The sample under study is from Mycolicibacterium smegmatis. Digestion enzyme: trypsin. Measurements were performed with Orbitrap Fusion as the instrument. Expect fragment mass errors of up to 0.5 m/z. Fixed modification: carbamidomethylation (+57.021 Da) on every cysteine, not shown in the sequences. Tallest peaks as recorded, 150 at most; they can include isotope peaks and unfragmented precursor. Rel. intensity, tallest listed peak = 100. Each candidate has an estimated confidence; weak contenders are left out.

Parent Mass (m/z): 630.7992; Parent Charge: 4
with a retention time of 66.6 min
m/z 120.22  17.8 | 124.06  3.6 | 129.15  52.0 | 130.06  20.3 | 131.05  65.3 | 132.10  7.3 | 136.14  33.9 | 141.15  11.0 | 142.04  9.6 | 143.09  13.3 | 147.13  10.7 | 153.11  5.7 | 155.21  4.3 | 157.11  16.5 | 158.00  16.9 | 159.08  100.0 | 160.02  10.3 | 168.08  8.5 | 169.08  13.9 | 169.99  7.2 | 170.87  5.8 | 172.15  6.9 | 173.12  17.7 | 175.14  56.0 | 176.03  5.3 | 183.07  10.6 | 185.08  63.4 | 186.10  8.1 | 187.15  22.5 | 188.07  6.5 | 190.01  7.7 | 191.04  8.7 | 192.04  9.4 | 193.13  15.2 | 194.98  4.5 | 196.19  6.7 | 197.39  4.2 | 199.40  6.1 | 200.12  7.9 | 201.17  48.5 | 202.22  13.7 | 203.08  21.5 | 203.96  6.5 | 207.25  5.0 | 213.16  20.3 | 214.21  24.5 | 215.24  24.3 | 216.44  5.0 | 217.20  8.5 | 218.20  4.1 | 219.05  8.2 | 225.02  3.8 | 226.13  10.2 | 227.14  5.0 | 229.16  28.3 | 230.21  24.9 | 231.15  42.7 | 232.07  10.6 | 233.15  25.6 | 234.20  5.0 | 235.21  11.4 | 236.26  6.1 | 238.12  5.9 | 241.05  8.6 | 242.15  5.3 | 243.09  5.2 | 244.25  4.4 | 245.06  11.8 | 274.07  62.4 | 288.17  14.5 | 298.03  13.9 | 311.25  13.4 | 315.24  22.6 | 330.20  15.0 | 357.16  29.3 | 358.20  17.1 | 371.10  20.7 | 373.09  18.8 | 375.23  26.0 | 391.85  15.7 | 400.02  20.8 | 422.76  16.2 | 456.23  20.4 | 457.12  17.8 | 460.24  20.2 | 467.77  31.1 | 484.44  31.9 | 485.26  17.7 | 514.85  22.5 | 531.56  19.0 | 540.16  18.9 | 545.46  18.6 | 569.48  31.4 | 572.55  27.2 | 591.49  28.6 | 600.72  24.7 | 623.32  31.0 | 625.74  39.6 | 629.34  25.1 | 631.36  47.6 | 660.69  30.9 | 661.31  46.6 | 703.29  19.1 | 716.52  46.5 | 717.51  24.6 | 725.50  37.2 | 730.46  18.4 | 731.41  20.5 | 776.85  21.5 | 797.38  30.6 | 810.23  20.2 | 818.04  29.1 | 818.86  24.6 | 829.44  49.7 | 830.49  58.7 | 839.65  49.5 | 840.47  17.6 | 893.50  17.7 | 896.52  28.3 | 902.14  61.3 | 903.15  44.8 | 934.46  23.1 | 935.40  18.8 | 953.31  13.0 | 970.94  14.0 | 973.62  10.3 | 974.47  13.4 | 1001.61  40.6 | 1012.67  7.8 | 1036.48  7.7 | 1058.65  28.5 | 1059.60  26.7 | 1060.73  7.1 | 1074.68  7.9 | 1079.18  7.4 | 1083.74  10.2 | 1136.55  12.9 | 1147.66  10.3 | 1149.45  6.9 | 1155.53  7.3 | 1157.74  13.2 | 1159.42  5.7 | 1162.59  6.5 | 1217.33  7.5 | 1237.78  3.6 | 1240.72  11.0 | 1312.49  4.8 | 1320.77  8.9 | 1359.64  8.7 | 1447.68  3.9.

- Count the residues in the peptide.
  Its length is 23 residues.

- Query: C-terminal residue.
  It is arginine (R).

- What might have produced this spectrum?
  SADITETPAWQALSDHHAEIGDR - 0.98

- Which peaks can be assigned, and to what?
  175.14 (y1); 460.24 (y4); 797.38 (y7); 934.46 (y8); 467.77 (y8++); 1136.55 (y10); 625.74 (y11++); 1320.77 (y12); 661.31 (y12++); 818.04 (y14++); 569.48 (y15+++); 902.14 (y16++); 1217.33 (y22++); 274.07 (b3); 600.72 (b11++); 157.11 (y1-H2O); 141.15 (b2-H2O); 131.05 (a2)

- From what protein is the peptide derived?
  Glucose-6-phosphate isomerase (pgi, A0R3N9), residues 2 to 24.

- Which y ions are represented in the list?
  y1, y4, y7, y8, y10, y11, y12, y14, y15, y16 and y22.